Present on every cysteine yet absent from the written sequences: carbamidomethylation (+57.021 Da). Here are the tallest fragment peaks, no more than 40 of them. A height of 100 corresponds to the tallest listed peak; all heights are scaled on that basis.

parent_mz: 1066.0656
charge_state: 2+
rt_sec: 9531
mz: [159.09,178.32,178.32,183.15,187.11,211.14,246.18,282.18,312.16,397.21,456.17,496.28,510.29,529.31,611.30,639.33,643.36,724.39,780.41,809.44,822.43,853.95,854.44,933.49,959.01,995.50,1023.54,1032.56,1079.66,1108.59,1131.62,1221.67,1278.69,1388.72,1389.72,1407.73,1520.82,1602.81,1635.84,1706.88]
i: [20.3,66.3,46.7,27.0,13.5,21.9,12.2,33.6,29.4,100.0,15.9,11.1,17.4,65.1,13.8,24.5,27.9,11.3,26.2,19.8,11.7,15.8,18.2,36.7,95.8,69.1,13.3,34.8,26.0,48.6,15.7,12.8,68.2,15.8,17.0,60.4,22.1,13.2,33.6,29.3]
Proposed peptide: DVPIADIEGLISQHNPWVK (99%)
Calculated mass: 2130.1110 Da
Precursor mass error: +2.7 ppm
Backbone bonds with an ion: 14 of 18
Measured neutral mass: 2130.117 Da
Explained peaks: y2 = 246.18; y4 = 529.31; y5 = 643.36; y6 = 780.41; y8 = 995.50; y9 = 1108.59; y10 = 1221.67; y11 = 1278.69; y12 = 1407.73; y13 = 1520.82; y14 = 1635.84; y15 = 1706.88; y15 2+ = 853.95; y17 2+ = 959.01; b3 = 312.16; b5 = 496.28; b6 = 611.30; b7 = 724.39; b10 = 1023.54; b15 = 1602.81; y12-H2O = 1389.72; a2 = 187.11; int. PI-CO = 183.15; int. PI = 211.14; int. PIA = 282.18; int. PIAD = 397.21; int. PIADI = 510.29; int. PIADIE = 639.33; immonium W = 159.09; y15 2+ 13C = 854.44

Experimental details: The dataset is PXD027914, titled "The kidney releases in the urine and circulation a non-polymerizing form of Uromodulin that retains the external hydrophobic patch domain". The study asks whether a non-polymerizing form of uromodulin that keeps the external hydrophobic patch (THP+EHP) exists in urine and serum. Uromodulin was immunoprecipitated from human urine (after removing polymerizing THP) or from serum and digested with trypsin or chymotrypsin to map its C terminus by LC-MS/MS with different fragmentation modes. Sample conditions: organism: Homo sapiens; method: Orbitrap Fusion Lumos, trypsin digest, EThcD. The protein sample was treated with trypsin for digestion. Fragmentation | HCD.